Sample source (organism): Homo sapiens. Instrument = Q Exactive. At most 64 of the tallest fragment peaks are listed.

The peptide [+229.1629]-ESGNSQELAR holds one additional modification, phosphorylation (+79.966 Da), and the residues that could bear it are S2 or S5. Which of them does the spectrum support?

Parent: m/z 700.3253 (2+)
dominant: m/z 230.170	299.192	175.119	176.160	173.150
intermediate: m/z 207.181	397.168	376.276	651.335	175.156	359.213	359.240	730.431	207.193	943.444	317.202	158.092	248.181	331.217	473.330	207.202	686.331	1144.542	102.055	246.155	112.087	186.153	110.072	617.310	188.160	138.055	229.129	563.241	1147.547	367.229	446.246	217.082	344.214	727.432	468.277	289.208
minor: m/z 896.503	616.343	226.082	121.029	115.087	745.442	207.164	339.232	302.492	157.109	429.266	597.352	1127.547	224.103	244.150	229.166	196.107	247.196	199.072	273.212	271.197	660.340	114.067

The peptide is [+229.1629]-ESGNS[+79.9663]QELAR, with the modification on S5. There is a fit between b2 at 446.246 and b4 at 617.310 and S5, and none between b2 at 446.246 and b4 at 617.310 and S2.

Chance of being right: 0.99
Assigned peaks: 102.055 = Imm-E; 112.087 = Imm-R-NH3; 157.109 = y1-H2O; 158.092 = y1-NH3; 175.119 = y1; 229.129 = y2-NH3; 230.170 = whole tag; 246.155 = y2; 331.217 = a1; 359.213 = b1; 359.240 = y3; 446.246 = b2; 616.343 = y5; 617.310 = b4; 651.335 = precursor-H3PO4++; 686.331 = b5-H3PO4; 1127.547 = b9-H3PO4